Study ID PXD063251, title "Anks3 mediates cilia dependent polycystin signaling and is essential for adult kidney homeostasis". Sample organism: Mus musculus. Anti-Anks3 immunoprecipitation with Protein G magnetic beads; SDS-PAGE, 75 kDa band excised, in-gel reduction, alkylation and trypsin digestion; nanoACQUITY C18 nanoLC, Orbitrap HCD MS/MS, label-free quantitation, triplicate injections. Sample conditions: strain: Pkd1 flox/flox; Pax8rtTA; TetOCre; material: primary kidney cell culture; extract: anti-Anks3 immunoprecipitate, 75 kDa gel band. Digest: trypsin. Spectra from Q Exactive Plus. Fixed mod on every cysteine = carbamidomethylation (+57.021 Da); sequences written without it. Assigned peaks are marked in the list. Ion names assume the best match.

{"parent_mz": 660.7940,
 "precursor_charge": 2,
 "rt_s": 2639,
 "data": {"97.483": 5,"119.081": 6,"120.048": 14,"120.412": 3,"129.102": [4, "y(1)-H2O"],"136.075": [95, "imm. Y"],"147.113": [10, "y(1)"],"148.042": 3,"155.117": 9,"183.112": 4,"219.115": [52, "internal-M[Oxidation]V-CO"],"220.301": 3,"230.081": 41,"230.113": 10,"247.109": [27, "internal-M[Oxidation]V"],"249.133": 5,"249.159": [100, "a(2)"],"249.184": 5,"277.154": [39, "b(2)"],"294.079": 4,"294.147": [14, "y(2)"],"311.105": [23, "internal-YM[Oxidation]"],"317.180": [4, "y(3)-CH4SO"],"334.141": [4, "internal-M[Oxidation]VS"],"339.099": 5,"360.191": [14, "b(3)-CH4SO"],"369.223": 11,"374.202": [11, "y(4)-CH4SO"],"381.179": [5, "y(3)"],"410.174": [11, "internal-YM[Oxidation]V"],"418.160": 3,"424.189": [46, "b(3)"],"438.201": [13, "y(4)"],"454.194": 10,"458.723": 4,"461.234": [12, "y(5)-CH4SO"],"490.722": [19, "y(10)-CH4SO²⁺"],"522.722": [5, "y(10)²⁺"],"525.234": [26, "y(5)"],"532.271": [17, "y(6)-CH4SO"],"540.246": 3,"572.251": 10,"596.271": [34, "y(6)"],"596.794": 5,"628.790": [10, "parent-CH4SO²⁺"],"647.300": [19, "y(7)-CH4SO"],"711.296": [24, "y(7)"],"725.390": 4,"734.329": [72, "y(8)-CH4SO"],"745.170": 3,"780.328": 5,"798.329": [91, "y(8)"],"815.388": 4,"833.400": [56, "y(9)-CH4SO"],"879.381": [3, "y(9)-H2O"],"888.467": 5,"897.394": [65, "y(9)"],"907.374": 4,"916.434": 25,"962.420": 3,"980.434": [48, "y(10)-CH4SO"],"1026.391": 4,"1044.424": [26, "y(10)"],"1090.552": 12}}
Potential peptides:
1. LYM[Oxidation]VSDASGSM[Oxidation]K (confidence 99%)
PTMs: oxidation on M3 and oxidation on M11 | Calculated mass: 1319.5737 Da | Precursor error: -0.2 ppm | Protein match: Scinderin (Scin, Q60604) | Location: 251-262 | Precursor neutral mass: 1319.573 Da | Order not shown by the fragments: L1-Y2